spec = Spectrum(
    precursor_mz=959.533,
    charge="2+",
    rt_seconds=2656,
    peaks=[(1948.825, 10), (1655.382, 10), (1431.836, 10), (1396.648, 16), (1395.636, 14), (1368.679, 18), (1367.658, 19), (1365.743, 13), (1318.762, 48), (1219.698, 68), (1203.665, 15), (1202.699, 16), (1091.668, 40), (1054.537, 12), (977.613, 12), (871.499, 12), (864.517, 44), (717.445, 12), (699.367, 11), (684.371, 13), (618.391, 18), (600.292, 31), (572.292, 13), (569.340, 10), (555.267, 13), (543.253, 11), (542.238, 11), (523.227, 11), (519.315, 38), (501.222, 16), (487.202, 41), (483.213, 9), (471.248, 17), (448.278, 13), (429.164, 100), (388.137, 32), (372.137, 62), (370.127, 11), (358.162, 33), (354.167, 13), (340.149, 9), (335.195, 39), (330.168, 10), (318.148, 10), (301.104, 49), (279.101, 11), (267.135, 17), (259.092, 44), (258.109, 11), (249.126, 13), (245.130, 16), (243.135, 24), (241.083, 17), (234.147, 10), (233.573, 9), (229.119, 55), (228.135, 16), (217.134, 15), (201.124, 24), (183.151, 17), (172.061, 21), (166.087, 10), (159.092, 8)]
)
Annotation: a2 201.124; int. VQ 228.135; b2 229.119; y2 234.147; int. EE-H2O 241.083; int. EL 243.135; int. EE 259.092; a3 330.168; y3 335.195; b3-H2O 340.149; b3 358.162; int. EEE-H2O 370.127; int. EEE 388.137; y4 448.278; int. EELV 471.248; b4 487.202; int. EEEL 501.222; y5 519.315; a5 572.292; b5 600.292; y6 618.391; b6 699.367; y7 717.445; y8 864.517; y9 977.613; b9 1054.537; y10 1091.668; y11-NH3 1202.699; y11 1219.698; y12 1318.762; y13 1431.836
Best hit: VEEELVQNIFVVAITSK (99%)
Mods: none | Molecular formula: C87H144N20O28 | Calculated monoisotopic mass: 1917.0459 Da | Cleavages seen: 14 of 16 | Measured neutral mass: 1917.051 Da | Order taken from the database: V1-E2, S16-K17

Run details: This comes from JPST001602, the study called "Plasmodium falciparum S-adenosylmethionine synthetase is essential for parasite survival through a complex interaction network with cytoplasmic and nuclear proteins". The proteins had been digested by trypsin. Which fragmentation method? HCD.